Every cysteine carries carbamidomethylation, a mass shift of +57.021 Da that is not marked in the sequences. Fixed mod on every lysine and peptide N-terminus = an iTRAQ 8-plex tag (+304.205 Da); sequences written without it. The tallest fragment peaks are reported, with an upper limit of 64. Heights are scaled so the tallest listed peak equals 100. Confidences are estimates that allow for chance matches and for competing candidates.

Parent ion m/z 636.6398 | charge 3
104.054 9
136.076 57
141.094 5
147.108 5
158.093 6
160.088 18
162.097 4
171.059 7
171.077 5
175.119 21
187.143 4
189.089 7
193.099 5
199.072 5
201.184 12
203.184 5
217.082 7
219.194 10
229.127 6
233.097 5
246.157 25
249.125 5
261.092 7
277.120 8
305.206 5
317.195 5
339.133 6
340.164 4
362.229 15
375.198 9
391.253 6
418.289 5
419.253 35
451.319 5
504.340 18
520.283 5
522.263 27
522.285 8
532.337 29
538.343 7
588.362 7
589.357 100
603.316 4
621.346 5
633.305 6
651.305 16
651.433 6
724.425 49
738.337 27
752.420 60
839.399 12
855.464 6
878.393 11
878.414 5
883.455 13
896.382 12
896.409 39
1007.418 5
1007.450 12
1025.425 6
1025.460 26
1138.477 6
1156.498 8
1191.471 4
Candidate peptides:
  GGLGYMEGTSEFEAR (99%)
Mods: only the fixed ones
Molecular formula: C75[13C]7H126N21[15N]O28S
Intensity explained: 76%
Backbone bonds with an ion: 14 of 14
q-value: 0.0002
Protein match: Tyrosine-protein kinase BAZ1B (Baz1b, Q9Z277)
Residues: 1069-1083
Protein's organism: Mus musculus
Fragment matches:
104.054 9 [imm M]
136.076 57 [imm Y]
141.094 5 [unassigned]
147.108 5 [unassigned]
158.093 6 [y_1-NH3]
160.088 18 [unassigned]
162.097 4 [unassigned]
171.059 7 [unassigned]
171.077 5 [unassigned]
175.119 21 [y_1]
187.143 4 [unassigned]
189.089 7 [unassigned]
193.099 5 [unassigned]
199.072 5 [internal-SE-H2O]
201.184 12 [unassigned]
203.184 5 [unassigned]
217.082 7 [internal-SE]
219.194 10 [unassigned]
229.127 6 [y_2-NH3]
233.097 5 [unassigned]
246.157 25 [y_2]
249.125 5 [unassigned]
261.092 7 [unassigned]
277.120 8 [unassigned]
305.206 5 [unassigned]
317.195 5 [unassigned]
339.133 6 [unassigned]
340.164 4 [unassigned]
362.229 15 [b_1]
375.198 9 [y_3]
391.253 6 [a_2]
418.289 5 [unassigned]
419.253 35 [b_2]
451.319 5 [unassigned]
504.340 18 [a_3]
520.283 5 [unassigned]
522.263 27 [y_4]
522.285 8 [unassigned]
532.337 29 [b_3]
538.343 7 [unassigned]
588.362 7 [unassigned]
589.357 100 [b_4]
603.316 4 [unassigned]
621.346 5 [unassigned]
633.305 6 [y_5-H2O]
651.305 16 [y_5]
651.433 6 [unassigned]
724.425 49 [a_5]
738.337 27 [y_6]
752.420 60 [b_5]
839.399 12 [y_7]
855.464 6 [a_6]
878.393 11 [y_8-H2O]
878.414 5 [unassigned]
883.455 13 [b_6]
896.382 12 [unassigned]
896.409 39 [y_8]
1007.418 5 [unassigned]
1007.450 12 [y_9-H2O]
1025.425 6 [unassigned]
1025.460 26 [y_9]
1138.477 6 [y_10-H2O]
1156.498 8 [y_10]
1191.471 4 [unassigned]

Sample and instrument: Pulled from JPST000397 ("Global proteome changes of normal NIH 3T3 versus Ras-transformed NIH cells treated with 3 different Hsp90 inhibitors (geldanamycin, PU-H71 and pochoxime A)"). Organism: Mus musculus. The sample: material: cultured fibroblast cells; time: 24 h treatment; medium: DMEM with 10% fetal bovine serum; mixed in run: normal NIH-3T3 and Ras-transformed NIH-3T3 cells treated with vehicle (DMSO), geldanamycin, PU-H71 or pochoxime A. Digestion enzyme: trypsin. The data come from TripleTOF 5600.